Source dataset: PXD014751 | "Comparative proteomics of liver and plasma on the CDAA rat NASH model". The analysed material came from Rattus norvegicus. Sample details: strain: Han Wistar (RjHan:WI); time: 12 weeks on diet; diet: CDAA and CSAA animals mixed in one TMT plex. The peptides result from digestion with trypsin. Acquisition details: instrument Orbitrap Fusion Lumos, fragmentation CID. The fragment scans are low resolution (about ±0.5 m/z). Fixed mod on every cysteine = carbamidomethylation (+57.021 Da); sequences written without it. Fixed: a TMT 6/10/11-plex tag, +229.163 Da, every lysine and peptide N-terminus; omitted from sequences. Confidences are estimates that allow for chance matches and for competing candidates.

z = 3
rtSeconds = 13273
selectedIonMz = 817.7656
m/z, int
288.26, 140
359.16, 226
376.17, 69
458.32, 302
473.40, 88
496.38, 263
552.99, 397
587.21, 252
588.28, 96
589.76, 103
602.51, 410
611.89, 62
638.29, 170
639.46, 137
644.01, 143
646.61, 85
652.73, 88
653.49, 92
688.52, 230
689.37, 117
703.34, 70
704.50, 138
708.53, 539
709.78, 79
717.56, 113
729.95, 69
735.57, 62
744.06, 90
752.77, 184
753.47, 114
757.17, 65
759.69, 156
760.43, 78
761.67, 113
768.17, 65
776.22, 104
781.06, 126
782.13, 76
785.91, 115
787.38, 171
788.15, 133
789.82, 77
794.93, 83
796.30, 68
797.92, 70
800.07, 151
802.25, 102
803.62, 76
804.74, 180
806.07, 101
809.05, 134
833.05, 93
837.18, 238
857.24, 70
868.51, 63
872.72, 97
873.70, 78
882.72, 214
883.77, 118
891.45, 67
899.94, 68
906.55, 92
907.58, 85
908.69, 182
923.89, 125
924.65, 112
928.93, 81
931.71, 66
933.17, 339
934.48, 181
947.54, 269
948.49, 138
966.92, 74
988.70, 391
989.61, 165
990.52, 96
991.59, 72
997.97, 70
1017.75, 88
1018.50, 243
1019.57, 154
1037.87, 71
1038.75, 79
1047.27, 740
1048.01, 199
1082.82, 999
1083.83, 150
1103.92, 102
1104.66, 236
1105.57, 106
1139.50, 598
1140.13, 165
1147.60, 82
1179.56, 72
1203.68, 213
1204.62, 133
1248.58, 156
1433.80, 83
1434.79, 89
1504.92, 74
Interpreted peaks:
y2: 288.26
y3: 359.16
y4: 458.32
b9(2+): 552.99
y5: 587.21
y5+i: 588.28
b10(2+): 602.51
b4: 638.29
b11-H2O(2+): 644.01
b11(2+): 652.73
y6: 688.52
y6+i: 689.37
b12-H2O(2+): 708.53
b12(2+): 717.56
b5: 735.57
b13-H2O(2+): 744.06
b13(2+): 752.77
y14(2+): 759.69
y7: 787.38
y15(2+): 794.93
b14(2+): 833.05
b15(2+): 882.72
a7: 906.55
b16(2+): 933.17
b7: 934.48
y8: 947.54
y8+i: 948.49
b17-H2O(2+): 988.70
y9: 1018.50
y9+i: 1019.57
b18(2+): 1047.27
b19(2+): 1082.82
b9: 1104.66
b9+i: 1105.57
b20(2+): 1139.50
y10: 1147.60
b10: 1203.68
b10+i: 1204.62
y11: 1248.58
b12: 1433.80
b12+i: 1434.79
b13: 1504.92
Suggested sequence: GFGFPQAGLVTEACVTEVAIR
Match confidence: 99%
Other contenders: n/a
Share of listed intensity explained: 61%
Bonds covered: 16 of 20
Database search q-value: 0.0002
Residues the ladder does not order: G1-F4, G8-L9